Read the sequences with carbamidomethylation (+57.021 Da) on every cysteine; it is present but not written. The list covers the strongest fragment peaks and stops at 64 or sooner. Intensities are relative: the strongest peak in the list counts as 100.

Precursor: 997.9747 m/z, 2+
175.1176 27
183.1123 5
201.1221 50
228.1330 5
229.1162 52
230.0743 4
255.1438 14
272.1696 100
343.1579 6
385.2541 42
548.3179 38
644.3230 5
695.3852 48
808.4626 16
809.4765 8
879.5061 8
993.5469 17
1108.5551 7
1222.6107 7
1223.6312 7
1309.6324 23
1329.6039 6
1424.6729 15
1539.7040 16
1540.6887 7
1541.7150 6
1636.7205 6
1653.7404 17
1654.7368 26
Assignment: DILNDDSNDNALFYIPR
Confidence in the match: 0.99
PTMs: none | Precursor error: -1.6 ppm | Share of listed intensity explained: 92% | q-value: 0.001
Fragment matches:
175.1176 27 y1
183.1123 5 none
201.1221 50 a2
228.1330 5 internal LN
229.1162 52 b2
230.0743 4 internal ND
255.1438 14 y2-NH3
272.1696 100 y2
343.1579 6 internal LND
385.2541 42 y3
548.3179 38 y4
644.3230 5 none
695.3852 48 y5
808.4626 16 y6
809.4765 8 none
879.5061 8 y7
993.5469 17 y8
1108.5551 7 y9
1222.6107 7 y10
1223.6312 7 none
1309.6324 23 y11
1329.6039 6 none
1424.6729 15 y12
1539.7040 16 y13
1540.6887 7 none
1541.7150 6 none
1636.7205 6 y14-NH3
1653.7404 17 y14
1654.7368 26 y14+i

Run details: Peptides were generated by digestion with trypsin. Spectrometer: Q Exactive.